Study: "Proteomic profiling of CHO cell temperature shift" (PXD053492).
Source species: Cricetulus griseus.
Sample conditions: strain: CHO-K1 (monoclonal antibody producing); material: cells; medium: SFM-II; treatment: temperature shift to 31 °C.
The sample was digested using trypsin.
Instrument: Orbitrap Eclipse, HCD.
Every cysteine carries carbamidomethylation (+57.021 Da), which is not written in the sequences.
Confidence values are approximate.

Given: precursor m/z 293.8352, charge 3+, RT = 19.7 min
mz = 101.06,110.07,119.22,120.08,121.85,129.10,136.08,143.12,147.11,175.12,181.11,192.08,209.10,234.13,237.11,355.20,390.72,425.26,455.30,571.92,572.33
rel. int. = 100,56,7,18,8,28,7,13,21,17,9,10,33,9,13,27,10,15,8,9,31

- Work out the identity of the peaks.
  175.12 [y1+ +R], 425.26 [y3+ +IH], 572.33 [y4+ +F], 355.20 [y5++ +H], 390.72 [y6++ +A], 143.12 [a2+], 181.11 [internal-AH-CO], 209.10 [internal-AH], 110.07 [immonium H], 120.08 [immonium F]

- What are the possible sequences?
  VAHFIHR (99%)